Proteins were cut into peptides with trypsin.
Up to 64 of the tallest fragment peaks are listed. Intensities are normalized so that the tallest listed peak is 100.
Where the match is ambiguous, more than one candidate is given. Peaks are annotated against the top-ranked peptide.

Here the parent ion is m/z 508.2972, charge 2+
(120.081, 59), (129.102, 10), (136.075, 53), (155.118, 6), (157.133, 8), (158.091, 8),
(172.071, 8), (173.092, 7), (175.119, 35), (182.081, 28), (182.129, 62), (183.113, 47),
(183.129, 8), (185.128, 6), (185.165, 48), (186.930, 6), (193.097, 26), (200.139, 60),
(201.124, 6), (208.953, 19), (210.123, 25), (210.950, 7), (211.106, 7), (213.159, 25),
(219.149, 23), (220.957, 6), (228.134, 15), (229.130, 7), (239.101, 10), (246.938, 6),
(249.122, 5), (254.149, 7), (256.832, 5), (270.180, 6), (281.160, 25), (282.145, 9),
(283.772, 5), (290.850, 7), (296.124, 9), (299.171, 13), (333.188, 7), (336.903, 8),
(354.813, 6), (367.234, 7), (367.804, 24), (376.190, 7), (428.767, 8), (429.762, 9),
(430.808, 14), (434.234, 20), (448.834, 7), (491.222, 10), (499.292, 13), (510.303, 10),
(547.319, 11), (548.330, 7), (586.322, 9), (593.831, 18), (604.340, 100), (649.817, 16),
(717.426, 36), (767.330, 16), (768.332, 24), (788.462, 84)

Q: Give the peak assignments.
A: [(175.119, "y1 +R"), (333.188, "y3 +SA"), (434.234, "y4 +T"), (547.319, "y5 +L"), (604.340, "y6 +G"), (717.426, "y7 +L"), (788.462, "y8 +A"), (228.134, "b2 +QV"), (299.171, "b3 +A"), (158.091, "y1-NH3"), (229.130, "y2-NH3"), (210.123, "b2-H2O"), (211.106, "b2-NH3"), (281.160, "b3-H2O"), (282.145, "b3-NH3"), (200.139, "a2"), (499.292, "prec-H2O 2+"), (157.133, "int AL-CO"), (185.128, "int AL")]

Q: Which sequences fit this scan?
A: QVALGLTSAR, confident